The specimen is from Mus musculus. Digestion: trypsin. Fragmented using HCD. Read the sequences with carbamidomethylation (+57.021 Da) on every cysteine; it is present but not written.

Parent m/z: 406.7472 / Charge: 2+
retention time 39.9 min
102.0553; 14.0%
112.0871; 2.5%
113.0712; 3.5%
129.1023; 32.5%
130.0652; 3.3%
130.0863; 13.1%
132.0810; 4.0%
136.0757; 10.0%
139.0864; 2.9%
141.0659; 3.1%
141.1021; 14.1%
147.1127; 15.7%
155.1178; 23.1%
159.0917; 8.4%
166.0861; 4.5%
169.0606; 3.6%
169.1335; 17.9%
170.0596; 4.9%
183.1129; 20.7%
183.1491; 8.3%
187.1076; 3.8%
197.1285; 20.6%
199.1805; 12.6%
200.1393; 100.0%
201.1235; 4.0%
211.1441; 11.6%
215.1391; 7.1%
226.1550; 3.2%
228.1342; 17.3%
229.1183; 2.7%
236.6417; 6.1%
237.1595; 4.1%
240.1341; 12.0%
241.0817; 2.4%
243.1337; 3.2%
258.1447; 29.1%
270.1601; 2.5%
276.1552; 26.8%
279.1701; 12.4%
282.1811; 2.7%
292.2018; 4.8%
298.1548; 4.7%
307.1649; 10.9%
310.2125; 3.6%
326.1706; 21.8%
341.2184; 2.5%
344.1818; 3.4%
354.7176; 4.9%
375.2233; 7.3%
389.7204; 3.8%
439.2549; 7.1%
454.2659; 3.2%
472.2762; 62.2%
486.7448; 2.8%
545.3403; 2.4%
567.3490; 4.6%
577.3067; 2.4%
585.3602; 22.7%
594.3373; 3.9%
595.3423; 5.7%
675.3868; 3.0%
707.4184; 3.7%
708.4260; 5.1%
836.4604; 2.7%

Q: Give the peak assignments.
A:
* 147.1127 = y1 +K
* 276.1552 = y2 +E
* 375.2233 = y3 +V
* 472.2762 = y4 +P
* 236.6417 = y4^2
* 585.3602 = y5 +L
* 228.1342 = b2 +NI
* 341.2184 = b3 +L
* 129.1023 = y1-H2O
* 130.0863 = y1-NH3
* 258.1447 = y2-H2O
* 454.2659 = y4-H2O
* 567.3490 = y5-H2O
* 200.1393 = a2
* 169.1335 = int PV-CO
* 183.1491 = int LP-CO
* 197.1285 = int PV
* 201.1235 = int VE-CO
* 211.1441 = int LP
* 229.1183 = int VE
* 310.2125 = int LPV
* 326.1706 = int PVE
* 439.2549 = int LPVE
* 102.0553 = immonium E

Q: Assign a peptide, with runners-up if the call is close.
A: NILPVEK (prob. 0.99)

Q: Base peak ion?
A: You are looking at a2 at m/z 200.1393, which corresponds to the first 2 residues (NI), charge 1+, minus CO.